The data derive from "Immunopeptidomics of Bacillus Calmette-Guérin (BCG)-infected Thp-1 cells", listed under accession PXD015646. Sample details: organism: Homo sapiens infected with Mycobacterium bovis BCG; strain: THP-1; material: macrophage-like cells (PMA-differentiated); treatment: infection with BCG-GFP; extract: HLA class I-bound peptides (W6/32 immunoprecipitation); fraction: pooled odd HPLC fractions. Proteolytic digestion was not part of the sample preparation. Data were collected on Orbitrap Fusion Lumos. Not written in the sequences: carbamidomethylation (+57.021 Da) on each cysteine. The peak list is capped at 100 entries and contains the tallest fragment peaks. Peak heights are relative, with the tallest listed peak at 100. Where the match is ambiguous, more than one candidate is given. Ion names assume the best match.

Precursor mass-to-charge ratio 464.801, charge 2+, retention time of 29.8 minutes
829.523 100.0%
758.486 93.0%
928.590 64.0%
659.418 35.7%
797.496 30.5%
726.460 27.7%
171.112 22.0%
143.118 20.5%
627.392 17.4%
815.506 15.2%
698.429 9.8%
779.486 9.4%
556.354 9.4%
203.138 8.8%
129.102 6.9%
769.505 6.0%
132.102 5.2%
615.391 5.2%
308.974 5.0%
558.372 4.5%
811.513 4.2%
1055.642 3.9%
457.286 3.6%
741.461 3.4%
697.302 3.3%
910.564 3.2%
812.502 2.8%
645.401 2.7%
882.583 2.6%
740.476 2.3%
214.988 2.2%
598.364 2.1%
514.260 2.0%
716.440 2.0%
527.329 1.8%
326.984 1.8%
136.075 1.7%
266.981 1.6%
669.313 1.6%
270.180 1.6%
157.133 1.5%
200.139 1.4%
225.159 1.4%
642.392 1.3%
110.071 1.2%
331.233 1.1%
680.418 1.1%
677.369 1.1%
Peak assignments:
m/z 132.102: y1 +L
m/z 203.138: y2 +A
m/z 331.233: y3 +K
m/z 558.372: y5 +RA
m/z 659.418: y6 +T
m/z 758.486: y7 +V
m/z 829.523: y8 +A
m/z 171.112: b2 +VA
m/z 270.180: b3 +V
m/z 527.329: b5 +TR
m/z 598.364: b6 +A
m/z 726.460: b7 +K
m/z 797.496: b8 +A
m/z 642.392: y6-NH3
m/z 740.476: y7-H2O
m/z 741.461: y7-NH3
m/z 811.513: y8-H2O
m/z 812.502: y8-NH3
m/z 779.486: b8-H2O
m/z 143.118: a2
m/z 769.505: a8
m/z 928.590: precursor
m/z 200.139: int. AK
m/z 457.286: int. TRAK
Possible sequences:
* VAVTRAKAL (99%)
Mods: none
Elemental formula: C41H77N13O11
Bond coverage: 8 of 8
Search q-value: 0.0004
Protein match: Helicase MOV-10 (MOV10, Q9HCE1)
Position in protein: 907-915
Precursor neutral mass: 927.587 Da
Stretches of unproven order: none